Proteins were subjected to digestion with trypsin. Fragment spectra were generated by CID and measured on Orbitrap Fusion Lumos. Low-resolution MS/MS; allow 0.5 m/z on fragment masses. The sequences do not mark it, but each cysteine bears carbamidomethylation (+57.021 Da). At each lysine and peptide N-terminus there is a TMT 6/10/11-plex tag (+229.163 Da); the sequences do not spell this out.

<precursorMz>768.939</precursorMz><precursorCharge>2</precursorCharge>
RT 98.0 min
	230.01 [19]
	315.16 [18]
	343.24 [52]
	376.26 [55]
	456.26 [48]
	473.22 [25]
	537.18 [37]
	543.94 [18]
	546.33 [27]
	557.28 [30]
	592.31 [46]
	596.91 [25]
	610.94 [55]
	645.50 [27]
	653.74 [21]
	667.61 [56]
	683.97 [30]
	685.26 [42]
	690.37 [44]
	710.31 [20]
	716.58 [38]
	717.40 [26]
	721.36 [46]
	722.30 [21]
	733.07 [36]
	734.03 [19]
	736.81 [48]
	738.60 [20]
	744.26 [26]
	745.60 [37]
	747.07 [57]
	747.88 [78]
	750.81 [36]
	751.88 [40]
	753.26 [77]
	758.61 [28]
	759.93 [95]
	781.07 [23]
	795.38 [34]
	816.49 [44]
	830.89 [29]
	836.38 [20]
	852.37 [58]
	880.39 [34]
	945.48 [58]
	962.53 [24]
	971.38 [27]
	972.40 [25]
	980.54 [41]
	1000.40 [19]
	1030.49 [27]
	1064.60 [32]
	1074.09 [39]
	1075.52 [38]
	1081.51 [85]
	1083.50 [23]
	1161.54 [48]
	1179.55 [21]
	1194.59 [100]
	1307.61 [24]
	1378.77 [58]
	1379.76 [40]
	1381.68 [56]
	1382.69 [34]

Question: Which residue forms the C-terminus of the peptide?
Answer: Lysine, K.

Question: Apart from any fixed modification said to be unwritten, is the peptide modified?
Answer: No.

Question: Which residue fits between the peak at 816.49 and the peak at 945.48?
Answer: The residue mass of glutamate (E) is 129.04, which matches the gap of 128.99.

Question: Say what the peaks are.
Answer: 376.26 -> y(1) +K | 592.31 -> y(3) +SE | 721.36 -> y(4) +E | 852.37 -> y(5) +M | 980.54 -> y(6) +Q | 1081.51 -> y(7) +T | 1194.59 -> y(8) +L | 343.24 -> b(1) +L | 456.26 -> b(2) +L | 557.28 -> b(3) +T | 816.49 -> b(5) +QM | 945.48 -> b(6) +E | 1161.54 -> b(8) +SE | 962.53 -> y(6)-H2O | 315.16 -> a(1) | 759.93 -> p-H2O++ | 722.30 -> y(4) iso1

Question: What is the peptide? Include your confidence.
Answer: LLTQMESEK, 99%